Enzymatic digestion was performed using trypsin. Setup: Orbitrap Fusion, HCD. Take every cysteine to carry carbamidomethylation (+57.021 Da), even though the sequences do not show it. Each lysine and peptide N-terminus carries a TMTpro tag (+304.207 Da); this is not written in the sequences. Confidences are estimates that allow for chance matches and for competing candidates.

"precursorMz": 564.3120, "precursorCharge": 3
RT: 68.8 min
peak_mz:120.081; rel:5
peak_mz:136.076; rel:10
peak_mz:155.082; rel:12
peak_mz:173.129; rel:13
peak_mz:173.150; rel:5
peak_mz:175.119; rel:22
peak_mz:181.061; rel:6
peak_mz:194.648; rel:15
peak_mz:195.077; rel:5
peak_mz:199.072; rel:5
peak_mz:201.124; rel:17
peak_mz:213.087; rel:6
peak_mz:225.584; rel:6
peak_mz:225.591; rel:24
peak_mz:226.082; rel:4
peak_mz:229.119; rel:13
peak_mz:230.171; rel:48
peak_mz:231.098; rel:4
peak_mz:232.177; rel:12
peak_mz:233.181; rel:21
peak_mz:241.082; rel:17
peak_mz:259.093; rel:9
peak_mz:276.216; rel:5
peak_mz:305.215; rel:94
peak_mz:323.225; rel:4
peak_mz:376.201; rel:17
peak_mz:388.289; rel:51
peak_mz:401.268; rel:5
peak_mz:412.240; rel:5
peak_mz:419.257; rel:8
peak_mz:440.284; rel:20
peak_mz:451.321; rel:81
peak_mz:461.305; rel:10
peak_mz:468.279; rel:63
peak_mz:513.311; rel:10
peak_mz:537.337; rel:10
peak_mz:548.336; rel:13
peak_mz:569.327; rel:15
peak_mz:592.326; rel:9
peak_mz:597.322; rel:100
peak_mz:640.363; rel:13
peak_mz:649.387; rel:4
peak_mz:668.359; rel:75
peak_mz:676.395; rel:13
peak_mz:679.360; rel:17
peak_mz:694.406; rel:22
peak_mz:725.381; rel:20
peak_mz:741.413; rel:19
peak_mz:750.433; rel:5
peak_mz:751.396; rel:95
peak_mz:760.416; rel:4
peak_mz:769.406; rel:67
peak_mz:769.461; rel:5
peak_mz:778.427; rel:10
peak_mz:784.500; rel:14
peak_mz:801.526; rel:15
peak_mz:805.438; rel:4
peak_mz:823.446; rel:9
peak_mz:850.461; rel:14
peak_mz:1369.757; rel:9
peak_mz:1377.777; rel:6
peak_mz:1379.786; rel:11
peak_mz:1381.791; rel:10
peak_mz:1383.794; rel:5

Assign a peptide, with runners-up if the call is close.
1. YEATVEENK (99%)

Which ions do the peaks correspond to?
b2	597.322
b4-H2O	751.396
whole tag	305.215
y1	451.321
b3	668.359
b4	769.406
b1	468.279
y3	694.406
a1	440.284
a4	741.413
int(EE-H2O)	241.082
int(TV)	201.124
a2	569.327
b5-H2O	850.461
int(TV-CO)	173.129
int(VE)	229.119
a3	640.363
y3-H2O	676.395
y2-NH3	548.336
immonium Y	136.076
y4	823.446
int(EE)	259.093
y4-H2O	805.438
int(EE-CO)	231.098

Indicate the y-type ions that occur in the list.
y1, y3 and y4.

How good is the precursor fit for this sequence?
Calculation gives m/z 564.3096, hence an error of +4.2 ppm.

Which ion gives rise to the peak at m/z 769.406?
mz=769.406; ion=b4; description=the first 4 residues (YEAT), charge 1+

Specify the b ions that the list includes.
b1, b2, b3 and b4.